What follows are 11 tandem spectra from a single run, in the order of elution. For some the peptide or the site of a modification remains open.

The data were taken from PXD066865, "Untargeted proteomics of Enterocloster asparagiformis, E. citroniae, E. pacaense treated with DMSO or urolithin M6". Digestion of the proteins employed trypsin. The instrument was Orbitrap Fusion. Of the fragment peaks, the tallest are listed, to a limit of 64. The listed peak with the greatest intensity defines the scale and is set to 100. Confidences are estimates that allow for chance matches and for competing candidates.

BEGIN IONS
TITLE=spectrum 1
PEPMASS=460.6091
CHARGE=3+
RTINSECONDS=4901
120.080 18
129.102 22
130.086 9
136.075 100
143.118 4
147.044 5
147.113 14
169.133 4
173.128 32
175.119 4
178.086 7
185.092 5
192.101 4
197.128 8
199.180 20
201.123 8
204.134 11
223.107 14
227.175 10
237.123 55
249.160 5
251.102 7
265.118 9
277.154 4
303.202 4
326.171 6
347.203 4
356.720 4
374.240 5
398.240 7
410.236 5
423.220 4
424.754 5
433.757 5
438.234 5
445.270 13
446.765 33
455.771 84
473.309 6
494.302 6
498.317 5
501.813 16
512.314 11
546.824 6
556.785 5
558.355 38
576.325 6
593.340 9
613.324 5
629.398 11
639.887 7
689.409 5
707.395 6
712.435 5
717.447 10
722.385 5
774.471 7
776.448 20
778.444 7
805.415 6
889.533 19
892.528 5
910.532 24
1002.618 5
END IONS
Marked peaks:
ion	m/z
y1	147.113
y6	776.448
y7	889.533
y7^2	445.270
y8	1002.618
y8^2	501.813
y9^2	558.355
y10^2	639.887
b2	265.118
y1-H2O	129.102
y1-NH3	130.086
a2	237.123
Y immonium	136.075
Match: TYLLLSLK[+58.0055]DKK
Probability correct: 35%
Close rivals: TYLLLSLKDK[+58.0055]K (confidence 35%)
Localization is not certain.

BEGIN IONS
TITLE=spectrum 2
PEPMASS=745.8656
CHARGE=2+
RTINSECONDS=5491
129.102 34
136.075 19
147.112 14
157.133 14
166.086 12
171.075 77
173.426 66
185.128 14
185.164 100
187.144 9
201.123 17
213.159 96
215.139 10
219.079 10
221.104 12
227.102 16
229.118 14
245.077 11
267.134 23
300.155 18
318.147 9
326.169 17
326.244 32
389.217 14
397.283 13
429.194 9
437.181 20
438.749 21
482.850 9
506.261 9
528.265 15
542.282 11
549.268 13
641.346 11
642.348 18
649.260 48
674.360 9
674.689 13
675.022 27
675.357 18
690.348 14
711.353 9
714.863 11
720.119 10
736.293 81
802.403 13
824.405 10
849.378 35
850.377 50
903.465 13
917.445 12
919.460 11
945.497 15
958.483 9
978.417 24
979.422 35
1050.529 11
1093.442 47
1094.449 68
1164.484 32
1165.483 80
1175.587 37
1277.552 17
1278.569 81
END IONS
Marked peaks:
ion	m/z
y3	437.181
y5	649.260
y6	736.293
y7	849.378
y8	978.417
y9	1093.442
y10	1164.484
y11	1277.552
b2	213.159
b3	326.244
b4	397.283
b6	641.346
a2	185.164
int(LAD)	300.155
int(LADE)	429.194
b6 13C	642.348
y7 13C	850.377
y8 13C	979.422
y9 13C	1094.449
y10 13C	1165.483
Match: VILADEISPDTC[+58.0055]R picked at isotope +1
Probability correct: 90%

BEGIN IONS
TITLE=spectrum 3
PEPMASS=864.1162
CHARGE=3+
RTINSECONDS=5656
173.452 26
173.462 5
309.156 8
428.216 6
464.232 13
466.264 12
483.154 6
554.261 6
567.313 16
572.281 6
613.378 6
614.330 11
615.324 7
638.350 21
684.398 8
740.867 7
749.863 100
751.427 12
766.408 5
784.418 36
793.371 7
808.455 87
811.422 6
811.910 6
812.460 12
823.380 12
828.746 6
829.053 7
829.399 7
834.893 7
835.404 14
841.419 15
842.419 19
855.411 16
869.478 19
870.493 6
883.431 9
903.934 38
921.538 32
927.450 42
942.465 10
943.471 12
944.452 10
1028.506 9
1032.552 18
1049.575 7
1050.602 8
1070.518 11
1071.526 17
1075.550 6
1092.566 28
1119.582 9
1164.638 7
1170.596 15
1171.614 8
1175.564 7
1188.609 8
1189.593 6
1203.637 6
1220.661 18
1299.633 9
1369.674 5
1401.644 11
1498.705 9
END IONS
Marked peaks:
ion	m/z
y4	466.264
y5	567.313
y6	638.350
y7	751.427
y8	808.455
y9	921.538
y12	1220.661
b7	684.398
b8	812.460
b9	869.478
b10	1032.552
b11	1119.582
b13	1369.674
b16^2	834.893
y12-NH3	1203.637
y18-H2O^2	944.452
b12-H2O	1188.609
b12-NH3	1189.593
Match: KIVNSAAQGYSSYGNQIGLATGYVK picked at isotope +1
Probability correct: 99%
Backbone bonds with an ion: 12 of 24; Stretches of unproven order: K1-A7, S12-Y13, G14-Q16, G22-K25

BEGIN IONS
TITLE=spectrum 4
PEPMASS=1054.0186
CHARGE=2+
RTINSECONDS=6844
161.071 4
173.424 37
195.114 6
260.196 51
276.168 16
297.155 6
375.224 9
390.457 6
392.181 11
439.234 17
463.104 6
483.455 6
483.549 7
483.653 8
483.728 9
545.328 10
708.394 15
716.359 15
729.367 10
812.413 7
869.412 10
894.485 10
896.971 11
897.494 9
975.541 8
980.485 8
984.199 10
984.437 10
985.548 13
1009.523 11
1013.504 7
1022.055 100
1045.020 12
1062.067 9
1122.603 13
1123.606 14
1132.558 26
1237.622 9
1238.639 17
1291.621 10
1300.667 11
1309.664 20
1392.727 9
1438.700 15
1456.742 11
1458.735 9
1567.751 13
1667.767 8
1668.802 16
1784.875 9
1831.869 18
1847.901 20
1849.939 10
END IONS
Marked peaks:
ion	m/z
y2	260.196
y5	545.328
y6	708.394
y8	894.485
y9	1009.523
y10	1122.603
y11	1237.622
b2	276.168
b3	439.234
b7	869.412
b8	984.437
y12-NH3	1291.621
parent-NH3^2	1045.020
y10 13C	1123.606
Match: FKYTEEADLDSVYADVIK picked at isotope +1
Probability correct: 98%
Backbone bonds with an ion: 9 of 17; Stretches of unproven order: F1-K2, T4-A7, S11-V12, A14-V16, I17-K18

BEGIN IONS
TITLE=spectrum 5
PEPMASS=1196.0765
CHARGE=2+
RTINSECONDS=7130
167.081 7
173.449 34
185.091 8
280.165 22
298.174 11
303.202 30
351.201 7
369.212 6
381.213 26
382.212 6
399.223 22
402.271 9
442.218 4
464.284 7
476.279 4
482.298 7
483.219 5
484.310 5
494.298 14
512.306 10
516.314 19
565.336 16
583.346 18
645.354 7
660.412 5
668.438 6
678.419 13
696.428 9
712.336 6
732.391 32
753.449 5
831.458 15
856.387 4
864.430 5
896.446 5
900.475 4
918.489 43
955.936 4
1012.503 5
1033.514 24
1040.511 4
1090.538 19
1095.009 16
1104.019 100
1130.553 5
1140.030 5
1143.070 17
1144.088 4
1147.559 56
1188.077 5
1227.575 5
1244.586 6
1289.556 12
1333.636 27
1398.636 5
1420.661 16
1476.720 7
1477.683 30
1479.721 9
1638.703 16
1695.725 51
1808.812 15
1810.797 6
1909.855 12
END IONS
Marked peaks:
ion	m/z
y3	303.202
y4	402.271
y5	516.314
y6	645.354
y7	732.391
y8	831.458
y9	918.489
y10	1033.514
y11	1090.538
y12	1147.559
y13	1333.636
y14	1420.661
y15	1477.683
y16	1638.703
y17	1695.725
y18	1808.812
y19	1909.855
y22^2	1104.019
b4	369.212
b5	482.298
b6	583.346
b7	696.428
b8	753.449
b12	1244.586
y9-H2O	900.475
y22-H2O^2	1095.009
b4-H2O	351.201
b5-H2O	464.284
b6-H2O	565.336
b7-H2O	678.419
b9-H2O	896.446
b11-H2O	1040.511
a7	668.438
int(PS-H2O)	167.081
int(PS)	185.091
int(PSL-H2O)	280.165
int(PSL)	298.174
int(PSLT)	399.223
int(PSLTL)	512.306
Match: LAPSLTLGC[+58.0055]GSWGGN[+0.9840]SVSENVGVK
Probability correct: 90%

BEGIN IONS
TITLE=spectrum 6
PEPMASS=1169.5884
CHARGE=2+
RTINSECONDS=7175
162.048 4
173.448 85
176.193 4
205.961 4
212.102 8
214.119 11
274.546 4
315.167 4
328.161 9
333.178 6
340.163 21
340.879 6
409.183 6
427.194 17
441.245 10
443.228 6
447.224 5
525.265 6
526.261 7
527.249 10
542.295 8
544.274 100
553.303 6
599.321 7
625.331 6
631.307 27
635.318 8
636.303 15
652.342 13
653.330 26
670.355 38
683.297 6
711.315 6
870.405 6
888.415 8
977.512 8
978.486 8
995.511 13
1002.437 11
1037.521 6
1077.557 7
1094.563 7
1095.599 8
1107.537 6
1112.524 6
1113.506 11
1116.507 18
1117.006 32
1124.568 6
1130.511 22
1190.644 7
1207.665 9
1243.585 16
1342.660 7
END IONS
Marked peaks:
ion	m/z
y3	333.178
y4	447.224
y5	544.274
y6	631.307
y9	888.415
y10	1002.437
y12	1130.511
y13	1243.585
y14	1342.660
b2	214.119
b3	328.161
b4	441.245
b5	542.295
b6	599.321
b7	670.355
b10	995.511
b12	1207.665
y3-H2O	315.167
y5-H2O	526.261
y5-NH3	527.249
y9-H2O	870.405
b5-NH3	525.265
b7-H2O	652.342
b7-NH3	653.330
b10-H2O	977.512
b10-NH3	978.486
b11-NH3	1077.557
b12-NH3	1190.644
int(PN)	212.102
int(PNQ)	340.163
int(SPNQ)	427.194
Match: NVNLTGAPDIVIGANGEASPNQSV picked at isotope +1
Probability correct: 99%
Backbone bonds with an ion: 15 of 23; Stretches of unproven order: N1-V2, P8-I10, G13-A14, G16-A18, Q22-V24

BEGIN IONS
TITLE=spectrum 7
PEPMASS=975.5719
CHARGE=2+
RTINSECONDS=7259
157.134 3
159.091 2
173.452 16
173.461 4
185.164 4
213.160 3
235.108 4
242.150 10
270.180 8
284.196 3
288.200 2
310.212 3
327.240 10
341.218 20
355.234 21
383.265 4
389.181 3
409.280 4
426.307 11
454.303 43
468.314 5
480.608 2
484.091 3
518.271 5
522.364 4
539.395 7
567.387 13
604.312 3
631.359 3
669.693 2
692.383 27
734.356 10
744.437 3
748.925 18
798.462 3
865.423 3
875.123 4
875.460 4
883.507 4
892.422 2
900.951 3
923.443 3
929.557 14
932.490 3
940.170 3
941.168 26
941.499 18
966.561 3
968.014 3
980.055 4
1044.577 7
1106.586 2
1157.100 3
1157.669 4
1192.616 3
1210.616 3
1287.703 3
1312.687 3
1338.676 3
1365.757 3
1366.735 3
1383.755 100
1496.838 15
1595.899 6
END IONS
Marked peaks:
ion	m/z
y5	518.271
y6	631.359
y7	744.437
y9	929.557
y10	1044.577
y11	1157.669
y13	1383.755
y13^2	692.383
y14	1496.838
y14^2	748.925
y15	1595.899
y15^2	798.462
y17^2	883.507
b3	242.150
b4	355.234
b5	454.303
b6	567.387
y13-H2O	1365.757
y13-NH3	1366.735
a2	157.134
a4	327.240
a5	426.307
a6	539.395
parent-H2O^2	966.561
int(LV-CO)	185.164
int(LV)	213.160
int(GLV)	270.180
int(IGL)	284.196
int(VIP)	310.212
int(IGLV)	383.265
Match: AIGLVIPELN[+0.9840]GKLIGSAQR
Probability correct: 99%
Backbone bonds with an ion: 11 of 18; Stretches of unproven order: A1-I2, P7-E8, G11-K12, G15-R19

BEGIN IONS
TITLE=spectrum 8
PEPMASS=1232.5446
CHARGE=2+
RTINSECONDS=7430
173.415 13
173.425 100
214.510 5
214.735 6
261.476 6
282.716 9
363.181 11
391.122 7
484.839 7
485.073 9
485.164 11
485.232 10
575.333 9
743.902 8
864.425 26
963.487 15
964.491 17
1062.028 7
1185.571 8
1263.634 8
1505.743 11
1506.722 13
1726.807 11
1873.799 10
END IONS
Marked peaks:
ion	m/z
y3	363.181
y5	575.333
y8	864.425
y9	963.487
y9 13C	964.491
Match: AAAC[+58.0055]ESFGYNEDAIVSSDVIGMR picked at isotope +1
Probability correct: 60%

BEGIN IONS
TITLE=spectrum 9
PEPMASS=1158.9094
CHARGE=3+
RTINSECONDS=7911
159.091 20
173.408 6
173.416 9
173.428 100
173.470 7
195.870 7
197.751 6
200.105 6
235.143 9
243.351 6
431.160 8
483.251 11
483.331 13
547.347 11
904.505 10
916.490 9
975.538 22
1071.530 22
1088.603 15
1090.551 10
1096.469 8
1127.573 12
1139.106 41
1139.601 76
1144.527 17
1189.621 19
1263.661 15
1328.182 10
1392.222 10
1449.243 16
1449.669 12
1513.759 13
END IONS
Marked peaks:
ion	m/z
y5	547.347
y8	904.505
y9	975.538
y10	1088.603
y21^2	1139.106
y22^2	1189.621
b9	1096.469
a2	235.143
int(WED)	431.160
W immonium	159.091
y21^2 13C	1139.601
Match: VYWEDGAQFTPPHDKGVTEEVLAIEDLSTVK picked at isotope +1
Probability correct: 60%

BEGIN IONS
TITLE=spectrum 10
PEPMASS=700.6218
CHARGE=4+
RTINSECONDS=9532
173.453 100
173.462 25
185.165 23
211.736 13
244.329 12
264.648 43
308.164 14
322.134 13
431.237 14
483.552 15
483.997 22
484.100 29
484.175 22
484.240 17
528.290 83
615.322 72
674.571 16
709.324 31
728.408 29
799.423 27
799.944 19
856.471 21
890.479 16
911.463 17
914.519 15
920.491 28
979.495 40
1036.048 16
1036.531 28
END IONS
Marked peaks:
ion	m/z
y4	431.237
y5	528.290
y5^2	264.648
y6	615.322
y6^2	308.164
y7	728.408
y15^2	799.423
y17^2	920.491
b17^2	979.495
b18^2	1036.048
Match: LNKC[+58.0055]DITLELAEEALKDIISPGAQR picked at isotope +1
Probability correct: 90%

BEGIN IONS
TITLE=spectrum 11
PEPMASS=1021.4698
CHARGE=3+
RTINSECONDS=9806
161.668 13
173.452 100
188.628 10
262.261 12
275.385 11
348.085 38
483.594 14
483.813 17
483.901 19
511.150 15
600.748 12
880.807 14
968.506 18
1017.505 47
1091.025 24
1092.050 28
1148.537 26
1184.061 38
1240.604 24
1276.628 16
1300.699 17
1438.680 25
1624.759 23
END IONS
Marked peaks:
ion	m/z
y9	1017.505
y12	1438.680
y14	1624.759
y19^2	1091.025
y20^2	1148.537
y21^2	1184.061
y22^2	1240.604
b3	348.085
b4	511.150
Match: C[+58.0055]ADYALADFPNVVSVFIC[+58.0055]GDENDKLAR picked at isotope +1
Probability correct: 90%